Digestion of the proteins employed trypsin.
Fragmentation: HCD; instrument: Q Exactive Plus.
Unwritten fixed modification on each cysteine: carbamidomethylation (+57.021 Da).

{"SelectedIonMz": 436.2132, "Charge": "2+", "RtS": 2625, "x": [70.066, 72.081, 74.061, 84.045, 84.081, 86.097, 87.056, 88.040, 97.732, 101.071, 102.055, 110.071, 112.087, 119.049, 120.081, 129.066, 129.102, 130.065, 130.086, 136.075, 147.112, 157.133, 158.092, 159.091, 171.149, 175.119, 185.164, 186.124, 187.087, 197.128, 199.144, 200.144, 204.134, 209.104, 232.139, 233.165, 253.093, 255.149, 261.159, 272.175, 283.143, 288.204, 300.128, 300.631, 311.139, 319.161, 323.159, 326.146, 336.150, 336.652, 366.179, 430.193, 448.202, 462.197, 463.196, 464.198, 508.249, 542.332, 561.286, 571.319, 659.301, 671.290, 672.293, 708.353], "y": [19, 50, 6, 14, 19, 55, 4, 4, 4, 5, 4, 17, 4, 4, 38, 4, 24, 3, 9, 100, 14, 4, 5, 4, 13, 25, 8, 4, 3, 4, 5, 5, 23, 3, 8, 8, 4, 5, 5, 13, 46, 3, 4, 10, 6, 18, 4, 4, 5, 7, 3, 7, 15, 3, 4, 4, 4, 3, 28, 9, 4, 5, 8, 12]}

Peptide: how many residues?
Peptide length = 7 residues.

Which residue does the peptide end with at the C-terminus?
The residue is lysine (K).

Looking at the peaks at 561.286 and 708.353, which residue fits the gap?
Observed 147.067, residue mass 147.068, matched to phenylalanine (F).

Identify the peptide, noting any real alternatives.
YFIEDGK (prob. 98%)

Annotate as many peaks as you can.
Imm-Y 136.075, Imm-L/I 86.097, a2 283.143, Imm-F 120.081, y5 561.286, y1-H2O 129.102, y2 204.134, Imm-K-NH3 84.081, y3 319.161, y4 448.202, Imm-E-H2O 84.045, y1 147.112, y6 708.353, y1-NH3 130.086, FI-CO internal 233.165, y4-H2O 430.193, b2 311.139, FI internal 261.159, y2-H2O 186.124, Imm-D 88.040, Imm-E 102.055